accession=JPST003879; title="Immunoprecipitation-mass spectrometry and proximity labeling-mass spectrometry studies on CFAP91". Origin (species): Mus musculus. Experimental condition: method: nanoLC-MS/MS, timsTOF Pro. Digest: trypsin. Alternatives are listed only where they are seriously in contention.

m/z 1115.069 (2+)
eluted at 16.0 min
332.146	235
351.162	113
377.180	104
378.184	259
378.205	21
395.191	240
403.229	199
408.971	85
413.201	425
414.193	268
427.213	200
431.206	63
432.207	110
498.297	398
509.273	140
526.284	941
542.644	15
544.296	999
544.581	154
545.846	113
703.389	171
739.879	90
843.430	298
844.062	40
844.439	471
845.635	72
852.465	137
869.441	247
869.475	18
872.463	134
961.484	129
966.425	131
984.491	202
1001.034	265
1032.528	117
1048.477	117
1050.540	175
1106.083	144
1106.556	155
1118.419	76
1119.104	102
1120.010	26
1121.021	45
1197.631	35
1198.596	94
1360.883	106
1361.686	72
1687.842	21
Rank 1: EVTTIPDITNIAEENVTEIK
Probability correct: 90%
Modifications: none
Molecular formula: C96H161N23O37
Theoretical neutral mass: 2228.1424 Da
Bond coverage: 8 of 19
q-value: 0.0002
Taxon: Mus musculus
Measured neutral mass: 2228.123 Da
Residues the ladder does not order: P6-I8, T9-I11, N15-K20
Labelled peaks: 544.30: b5, 526.28: b5-18, 413.20: b4-18, 843.43: y15(2+), 1001.03: y18(2+), 1050.54: y19(2+), 703.39: y6, 1106.56: parent-17(2+), 1106.08: parent-18(2+), 961.48: y8, 1032.53: y9, 431.21: b4, 1197.63: b11, 869.48: b8